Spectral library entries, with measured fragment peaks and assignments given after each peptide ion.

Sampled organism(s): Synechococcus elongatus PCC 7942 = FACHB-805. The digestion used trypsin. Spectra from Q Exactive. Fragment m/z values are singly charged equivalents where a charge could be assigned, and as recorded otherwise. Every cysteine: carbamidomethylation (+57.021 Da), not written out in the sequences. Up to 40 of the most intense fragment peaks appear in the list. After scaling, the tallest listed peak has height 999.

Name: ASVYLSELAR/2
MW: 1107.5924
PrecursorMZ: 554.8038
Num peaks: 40
120.08 75
123.08 104
129.10 94
131.08 180 a2
134.99 117
136.08 747 imm. Y
140.14 308
141.07 129 b2-18
157.13 115
159.08 611 b2
159.09 108
159.11 71
173.13 104
175.12 178 y1
187.07 455
210.02 386
235.14 249
240.13 586 b3-18
258.02 78
258.14 141 b3
271.11 155
281.13 275
283.15 287
295.11 999
297.13 249
307.12 85
316.11 135
325.16 96
339.14 83
353.16 81
390.71 134
433.26 87
502.81 90
537.26 120
575.31 745 y5
688.40 651 y6
723.35 114
769.04 163
851.46 879 y7
870.18 96
Confidence: secure

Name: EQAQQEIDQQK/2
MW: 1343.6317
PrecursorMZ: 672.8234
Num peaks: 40
129.07 558
129.10 318 y1-18
130.09 129 y1-17
136.08 60
147.08 165
147.11 108 y1
175.12 107
183.08 88
187.11 44
195.08 60
200.10 245 int. QA
210.02 94
212.10 223
223.07 100
225.10 47
240.10 999 b2-18
241.08 118 b2-17
257.12 71 int. QQ
257.16 58 y2-18
258.11 383 b2
258.14 155 y2-17
275.17 72 y2
294.11 71
311.14 387 b3-18
328.16 205 int. QAQ
356.19 88
386.20 136 y3-17
403.23 98 y3
422.17 75
439.19 109 b4-18
518.26 457 y4
599.38 51
631.34 201 y5
636.02 70
654.40 91
760.38 333 y6
871.42 138 y7-17
888.44 204 y7
1087.53 252 y9
1138.06 59
Confidence: secure

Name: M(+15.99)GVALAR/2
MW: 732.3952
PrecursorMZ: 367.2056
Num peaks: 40
110.07 62
112.09 61 imm. R-17
113.07 72
116.07 59
120.08 140
129.10 169
130.09 53
136.08 459
141.07 82 b2-64
143.12 171
147.11 61
157.13 67 int. AL-28
158.09 132 y1-17
160.04 118
175.12 638 y1
177.07 95 a2
178.05 136
185.13 71 int. AL
205.06 157 b2
212.10 75
212.14 198
229.13 124 y2-17
238.12 79
240.13 127 b3-64
243.17 52
246.16 228 y2
248.04 63
254.87 70
265.07 87
288.20 72
304.13 152 b3
338.81 73
339.25 79
359.24 316 y3
430.28 999 y4
510.30 60
516.31 73
529.34 169 y5
586.37 293 y6
596.35 439
Confidence: secure